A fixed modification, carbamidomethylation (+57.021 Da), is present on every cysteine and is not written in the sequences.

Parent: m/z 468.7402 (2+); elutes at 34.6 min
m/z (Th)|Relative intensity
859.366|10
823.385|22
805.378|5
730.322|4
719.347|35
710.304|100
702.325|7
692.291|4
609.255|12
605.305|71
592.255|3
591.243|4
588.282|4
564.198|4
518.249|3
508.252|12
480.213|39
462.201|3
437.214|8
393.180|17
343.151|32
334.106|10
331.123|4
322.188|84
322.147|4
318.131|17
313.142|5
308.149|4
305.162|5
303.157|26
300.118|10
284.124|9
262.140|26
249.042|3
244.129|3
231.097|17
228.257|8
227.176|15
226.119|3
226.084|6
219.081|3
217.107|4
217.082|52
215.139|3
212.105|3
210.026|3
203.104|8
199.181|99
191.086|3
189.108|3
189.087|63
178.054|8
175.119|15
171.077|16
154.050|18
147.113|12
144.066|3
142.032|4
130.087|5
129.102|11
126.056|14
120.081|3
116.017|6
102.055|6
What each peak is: 147.113 y1, 262.140 y2, 393.180 y3, 480.213 y4, 609.255 y5, 710.304 y6, 823.385 y7, 227.176 b2, 129.102 y1-H2O, 130.087 y1-NH3, 244.129 y2-H2O, 462.201 y4-H2O, 591.243 y5-H2O, 692.291 y6-H2O, 805.378 y7-H2O, 199.181 a2, 300.118 internal TES-H2O, 318.131 internal TES, 334.106 internal SMD, 102.055 imm. E
Ranked matches: {"IITESMDK": 0.99}
Precursor mass error: +2.6 ppm; Matched intensity: 41%; Backbone bonds with an ion: 7 of 7

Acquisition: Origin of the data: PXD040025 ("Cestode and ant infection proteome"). Species: Temnothorax nylanderi. The digestion used trypsin. The instrument in this experiment was Q Exactive HF; ions were fragmented by HCD.